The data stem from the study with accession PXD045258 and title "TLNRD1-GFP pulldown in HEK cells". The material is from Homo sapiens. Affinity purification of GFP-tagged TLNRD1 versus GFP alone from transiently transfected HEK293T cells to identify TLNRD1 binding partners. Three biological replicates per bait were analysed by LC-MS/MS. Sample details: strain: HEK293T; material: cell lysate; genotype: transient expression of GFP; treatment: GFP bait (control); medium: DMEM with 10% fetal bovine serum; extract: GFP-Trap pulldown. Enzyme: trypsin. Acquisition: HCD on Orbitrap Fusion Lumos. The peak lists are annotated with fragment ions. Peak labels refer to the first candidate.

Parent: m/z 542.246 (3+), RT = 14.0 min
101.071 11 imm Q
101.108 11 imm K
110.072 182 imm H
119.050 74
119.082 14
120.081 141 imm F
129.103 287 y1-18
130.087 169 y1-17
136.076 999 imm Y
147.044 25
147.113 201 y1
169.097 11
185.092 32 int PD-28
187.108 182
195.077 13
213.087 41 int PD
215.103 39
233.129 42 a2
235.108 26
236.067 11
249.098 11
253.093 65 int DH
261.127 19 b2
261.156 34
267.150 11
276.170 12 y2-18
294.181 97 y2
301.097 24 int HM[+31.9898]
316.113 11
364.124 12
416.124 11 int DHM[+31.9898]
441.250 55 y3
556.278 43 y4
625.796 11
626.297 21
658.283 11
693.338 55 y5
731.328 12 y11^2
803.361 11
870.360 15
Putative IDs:
  YPDHM[+31.9898]KQHDFFK - fairly high, 85%
Theoretical neutral mass: 1623.7140 Da
From protein: Green fluorescent protein (GFP, P42212)
Species: Aequorea victoria
Neutral mass: 1623.716 Da